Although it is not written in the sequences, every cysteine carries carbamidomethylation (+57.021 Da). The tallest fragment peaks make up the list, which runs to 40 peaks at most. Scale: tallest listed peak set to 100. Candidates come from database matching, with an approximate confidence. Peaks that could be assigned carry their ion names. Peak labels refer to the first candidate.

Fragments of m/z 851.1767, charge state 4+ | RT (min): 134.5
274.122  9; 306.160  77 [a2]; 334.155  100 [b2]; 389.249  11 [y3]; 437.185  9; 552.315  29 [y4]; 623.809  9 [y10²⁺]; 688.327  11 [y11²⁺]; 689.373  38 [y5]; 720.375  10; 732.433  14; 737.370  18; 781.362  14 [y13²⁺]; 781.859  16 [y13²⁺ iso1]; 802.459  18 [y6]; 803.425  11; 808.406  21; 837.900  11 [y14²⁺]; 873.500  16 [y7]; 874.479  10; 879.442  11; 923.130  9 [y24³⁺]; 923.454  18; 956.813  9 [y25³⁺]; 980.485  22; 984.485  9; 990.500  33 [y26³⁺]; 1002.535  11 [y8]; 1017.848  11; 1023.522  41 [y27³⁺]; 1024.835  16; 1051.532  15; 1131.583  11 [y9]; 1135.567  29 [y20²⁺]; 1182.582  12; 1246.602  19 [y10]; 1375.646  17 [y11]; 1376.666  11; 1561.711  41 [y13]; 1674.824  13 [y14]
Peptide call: FWVTTFVNHPQVSALLGEEDEEALHYLTR, very strong
Calculated mass: 3400.6728 Da | Mass error: +1.4 ppm | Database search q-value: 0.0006 | Observed mass: 3400.678 Da | Termini: one end was not made by the enzyme | Residues the ladder does not order: F1-W2, F6-H9, P10-L15, G17-E18, L27-R29

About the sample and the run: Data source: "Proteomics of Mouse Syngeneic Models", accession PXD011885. Sample organism: Mus musculus. The sample: strain: MC38; tumor type: colorectal cancer; extract: membrane-enriched fraction. Proteins were subjected to digestion with trypsin. Spectra were acquired by HCD fragmentation; the instrument was Q Exactive.